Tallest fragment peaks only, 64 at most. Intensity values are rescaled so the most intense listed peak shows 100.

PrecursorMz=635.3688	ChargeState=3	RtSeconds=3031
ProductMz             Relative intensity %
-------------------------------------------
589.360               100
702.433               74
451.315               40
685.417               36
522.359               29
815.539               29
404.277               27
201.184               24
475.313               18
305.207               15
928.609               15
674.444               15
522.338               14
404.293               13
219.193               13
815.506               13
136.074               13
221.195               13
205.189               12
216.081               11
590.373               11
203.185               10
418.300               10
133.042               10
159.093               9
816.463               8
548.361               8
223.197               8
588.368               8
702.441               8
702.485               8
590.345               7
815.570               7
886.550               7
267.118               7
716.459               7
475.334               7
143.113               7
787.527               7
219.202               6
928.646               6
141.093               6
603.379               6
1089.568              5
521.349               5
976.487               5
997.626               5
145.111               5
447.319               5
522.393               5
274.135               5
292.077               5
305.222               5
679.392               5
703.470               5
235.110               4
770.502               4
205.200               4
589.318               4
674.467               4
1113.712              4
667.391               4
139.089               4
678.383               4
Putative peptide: (+304.21)-VANLLLC(+57.02)MYAK(+304.21) [high, 99%]
Modified residues: an iTRAQ 8-plex tag on the N-terminus, carbamidomethylation on C7 and an iTRAQ 8-plex tag on K11
Molecular formula: C72[13C]14H146N20[15N]2O21S2
Monoisotopic mass: 1903.0885 Da
Bond coverage: 10 of 10
From protein: Late endosomal/lysosomal adaptor, MAPK and MTOR activator 2 (LAMTOR2, A0ABI7WPT5)
Residues: 175-185
Species: Felis catus
Measured neutral mass: 1903.085 Da
Stretches of unproven order: none
Interpreted peaks:
mz,ion
589.36,b3
451.32,y1
685.42,y3
522.36,y2
815.54,b5
404.28,b1
475.31,b2
928.61,b6
674.44,a4
136.07,imm(Y)
133.04,imm(C(cam))
816.46,y4
702.44,b4
787.53,a5
1089.57,y6
976.49,y5
447.32,a2
292.08,int. C(+57.02)M

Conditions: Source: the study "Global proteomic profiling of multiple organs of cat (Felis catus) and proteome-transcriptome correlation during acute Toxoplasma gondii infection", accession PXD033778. The sample was obtained from Felis catus. Digestion: trypsin. Instrument: TripleTOF 5600.